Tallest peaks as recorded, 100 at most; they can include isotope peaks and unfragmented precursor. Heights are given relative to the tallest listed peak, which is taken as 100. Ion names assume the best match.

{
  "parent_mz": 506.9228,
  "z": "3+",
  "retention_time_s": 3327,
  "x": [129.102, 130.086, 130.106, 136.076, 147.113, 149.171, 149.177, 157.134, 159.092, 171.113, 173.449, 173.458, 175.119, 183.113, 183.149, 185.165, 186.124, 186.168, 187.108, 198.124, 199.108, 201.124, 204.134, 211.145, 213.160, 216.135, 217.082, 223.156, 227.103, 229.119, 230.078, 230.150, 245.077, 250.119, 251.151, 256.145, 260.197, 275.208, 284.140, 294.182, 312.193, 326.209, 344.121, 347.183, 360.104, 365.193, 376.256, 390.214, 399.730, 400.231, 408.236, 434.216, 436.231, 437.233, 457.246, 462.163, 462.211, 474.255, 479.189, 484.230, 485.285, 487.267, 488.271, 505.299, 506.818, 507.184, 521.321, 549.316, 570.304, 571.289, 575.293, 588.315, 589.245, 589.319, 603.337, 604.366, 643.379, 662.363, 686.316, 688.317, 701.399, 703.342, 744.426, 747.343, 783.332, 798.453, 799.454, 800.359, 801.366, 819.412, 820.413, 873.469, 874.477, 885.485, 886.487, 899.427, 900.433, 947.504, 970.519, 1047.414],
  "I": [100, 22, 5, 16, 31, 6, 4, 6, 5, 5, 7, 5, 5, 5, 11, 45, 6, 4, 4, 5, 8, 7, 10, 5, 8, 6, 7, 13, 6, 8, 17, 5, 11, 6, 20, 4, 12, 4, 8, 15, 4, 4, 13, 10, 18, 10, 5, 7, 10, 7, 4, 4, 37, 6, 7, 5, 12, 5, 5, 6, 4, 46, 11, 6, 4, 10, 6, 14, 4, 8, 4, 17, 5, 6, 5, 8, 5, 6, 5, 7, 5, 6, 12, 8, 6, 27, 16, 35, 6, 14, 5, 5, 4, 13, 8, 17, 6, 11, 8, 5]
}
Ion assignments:
m/z 129.102: y1-H2O
m/z 147.113: y1
m/z 130.086: y1-NH3
m/z 819.412: y7
m/z 260.197: y2
m/z 947.504: y8
m/z 229.119: b2
m/z 201.124: a2
m/z 703.342: y12²⁺
m/z 130.106: y1-H2O iso1
m/z 474.255: y8²⁺
m/z 603.337: y5
m/z 820.413: y7 iso1
Top candidate: IDEDVKTDEDVLK, 90%
PTMs: none
Calculated mass: 1517.7461 Da
Error: +0.3 ppm
Share of listed intensity explained: 22%
Bonds covered: 7 of 12
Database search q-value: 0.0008
Source protein: M42 glutamyl aminopeptidase (yhfE, D5RA41)
Protein positions: 147-159
Organism: Fusobacterium nucleatum
Likely also present: IVNDNYFK (2+, m/z 506.76): b2 213.160, y2 294.182, y3 457.246, y4 571.289, y5 686.316, y6 800.359, y7 899.427

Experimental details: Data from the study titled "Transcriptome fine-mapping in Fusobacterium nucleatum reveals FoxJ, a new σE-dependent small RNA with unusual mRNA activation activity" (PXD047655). Taxon: Fusobacterium nucleatum subsp. nucleatum ATCC 23726. The protease here was trypsin. MS2 spectra: HCD, acquired on Orbitrap Fusion.